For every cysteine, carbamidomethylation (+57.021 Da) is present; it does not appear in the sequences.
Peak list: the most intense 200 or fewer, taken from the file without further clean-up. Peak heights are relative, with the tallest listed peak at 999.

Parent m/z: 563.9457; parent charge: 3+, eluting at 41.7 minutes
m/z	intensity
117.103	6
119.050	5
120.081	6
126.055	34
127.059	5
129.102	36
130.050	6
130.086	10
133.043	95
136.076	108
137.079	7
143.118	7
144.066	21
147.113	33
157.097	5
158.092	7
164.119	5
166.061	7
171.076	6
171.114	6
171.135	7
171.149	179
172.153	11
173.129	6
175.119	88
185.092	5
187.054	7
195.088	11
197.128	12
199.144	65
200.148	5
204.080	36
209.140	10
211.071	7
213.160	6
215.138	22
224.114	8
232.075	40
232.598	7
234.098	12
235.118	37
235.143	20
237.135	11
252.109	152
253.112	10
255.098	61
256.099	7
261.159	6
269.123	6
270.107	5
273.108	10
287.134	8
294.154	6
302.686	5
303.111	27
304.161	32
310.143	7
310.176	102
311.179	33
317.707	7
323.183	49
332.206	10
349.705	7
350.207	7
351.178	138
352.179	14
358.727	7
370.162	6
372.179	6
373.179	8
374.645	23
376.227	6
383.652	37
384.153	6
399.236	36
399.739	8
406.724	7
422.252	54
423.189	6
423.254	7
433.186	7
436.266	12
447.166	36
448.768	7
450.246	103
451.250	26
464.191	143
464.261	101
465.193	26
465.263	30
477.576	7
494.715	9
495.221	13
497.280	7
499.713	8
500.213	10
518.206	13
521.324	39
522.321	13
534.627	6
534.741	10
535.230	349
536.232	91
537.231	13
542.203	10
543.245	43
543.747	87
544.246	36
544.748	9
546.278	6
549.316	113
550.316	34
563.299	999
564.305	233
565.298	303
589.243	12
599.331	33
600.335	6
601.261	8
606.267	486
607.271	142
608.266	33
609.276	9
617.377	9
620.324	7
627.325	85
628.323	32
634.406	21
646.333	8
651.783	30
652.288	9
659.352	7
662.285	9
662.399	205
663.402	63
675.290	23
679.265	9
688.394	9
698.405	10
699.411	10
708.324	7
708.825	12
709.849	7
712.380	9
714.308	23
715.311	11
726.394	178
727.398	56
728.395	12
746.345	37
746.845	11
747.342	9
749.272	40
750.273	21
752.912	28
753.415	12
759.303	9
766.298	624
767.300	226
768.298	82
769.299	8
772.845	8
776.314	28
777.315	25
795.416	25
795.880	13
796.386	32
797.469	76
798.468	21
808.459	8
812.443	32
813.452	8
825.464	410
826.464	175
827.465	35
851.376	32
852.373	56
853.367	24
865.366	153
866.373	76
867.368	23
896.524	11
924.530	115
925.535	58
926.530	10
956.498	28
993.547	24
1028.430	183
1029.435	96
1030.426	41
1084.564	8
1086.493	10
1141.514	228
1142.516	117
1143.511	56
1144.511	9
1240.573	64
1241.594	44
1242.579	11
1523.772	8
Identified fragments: 129.102 VG-CO internal, 133.043 immonium C(cam), 136.076 immonium Y, 137.079 immonium Y isotope, 157.097 VG internal, 158.092 y1-NH3, 171.149 a2, 172.153 a2 isotope, 175.119 y1, 195.088 GH internal, 199.144 b2, 200.148 b2 isotope, 204.080 CA-CO internal, 209.140 HV-CO internal, 213.160 VL internal, 232.075 CA internal, 232.598 y3++, 237.135 HV internal, 252.109 GGH internal, 253.112 GGH internal isotope, 287.134 y2-NH3, 294.154 GHV internal, 303.111 CAA internal, 304.161 y2, 351.178 VGGH internal, 352.179 VGGH internal isotope, 374.645 y6-H2O++, 383.652 y6++, 384.153 y6++ isotope, 422.252 a5, 423.254 a5 isotope, 433.186 y7++, 447.166 y3-NH3, 450.246 b5, 451.250 b5 isotope, 464.191 y3, 465.193 y3 isotope, 518.206 y4-NH3, 521.324 a6, 535.230 y4, 536.232 y4 isotope, 537.231 y4 2nd isotope, 549.316 b6, 550.316 b6 isotope, 589.243 y5-NH3, 606.267 y5, 607.271 y5 isotope, 634.406 a7, 662.399 b7, 663.402 b7 isotope, 708.825 y12-H2O++, 746.345 y13++, 746.845 y13++ isotope, 747.342 y13++ 2nd isotope, 749.272 y6-NH3, 750.273 y6-NH3 isotope, 766.298 y6, 767.300 y6 isotope, 768.298 y6 2nd isotope, 769.299 y6 3rd isotope, 795.880 y14++, 797.469 a8, 798.468 a8 isotope, 825.464 b8, 826.464 b8 isotope, 827.465 b8 2nd isotope, 865.366 y7, 866.373 y7 isotope, 924.530 b9, 925.535 b9 isotope, 1028.430 y8, 1029.435 y8 isotope, 1084.564 b10, 1141.514 y9, 1142.516 y9 isotope, 1143.511 y9 2nd isotope, 1144.511 y9 3rd isotope, 1240.573 y10
Candidates, best first:
- VVGGHVLYVCAACER, 99%
Mods: only the fixed ones | Monoisotopic mass: 1688.8127 Da | Precursor error: +1.5 ppm | Species: Homo sapiens | Neutral mass: 1688.815 Da

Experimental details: The biological material was derived from Homo sapiens. Sample details: strain: U2OS; treatment: hydroxyurea; time: 2 h; extract: His10-SUMO-2 conjugate purification (denaturing). The proteins had been digested by trypsin. MS/MS fragmentation: HCD.